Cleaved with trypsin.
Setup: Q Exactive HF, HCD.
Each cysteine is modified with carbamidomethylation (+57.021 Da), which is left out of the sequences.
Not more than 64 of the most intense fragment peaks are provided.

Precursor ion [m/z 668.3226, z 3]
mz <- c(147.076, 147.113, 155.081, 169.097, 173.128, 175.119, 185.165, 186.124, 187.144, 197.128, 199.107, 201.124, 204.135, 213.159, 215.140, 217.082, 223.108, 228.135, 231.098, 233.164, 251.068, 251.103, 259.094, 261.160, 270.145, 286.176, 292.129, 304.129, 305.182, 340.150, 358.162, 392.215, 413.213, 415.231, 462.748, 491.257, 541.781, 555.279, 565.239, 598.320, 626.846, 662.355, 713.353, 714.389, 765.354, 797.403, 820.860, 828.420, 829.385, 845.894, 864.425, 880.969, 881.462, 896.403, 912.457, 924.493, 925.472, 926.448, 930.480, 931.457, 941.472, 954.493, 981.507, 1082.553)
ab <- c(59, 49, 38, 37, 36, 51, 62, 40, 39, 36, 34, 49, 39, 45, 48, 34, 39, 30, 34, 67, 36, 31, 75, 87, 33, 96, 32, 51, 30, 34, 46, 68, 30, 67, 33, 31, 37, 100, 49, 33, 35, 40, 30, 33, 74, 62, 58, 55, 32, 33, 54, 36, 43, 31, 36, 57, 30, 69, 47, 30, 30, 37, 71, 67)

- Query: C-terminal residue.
  Lysine, written K.

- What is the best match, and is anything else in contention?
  {"KLTELESEM(ox)EEIYSTGK": 0.99}

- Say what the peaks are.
  147.113 -> y1, 186.124 -> y2-H2O, 204.135 -> y2, 305.182 -> y3, 392.215 -> y4, 555.279 -> y5, 797.403 -> y7, 926.448 -> y8, 930.480 -> b8

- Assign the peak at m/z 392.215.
  Identity of m/z 392.215: y4 - the last 4 residues (STGK), charge 1+.

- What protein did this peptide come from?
  Angiotensin-converting enzyme (pdam_00018135, A0A3M6TY47, Pocillopora damicornis), residues 120 to 136; number of other genes with the same peptide: 1.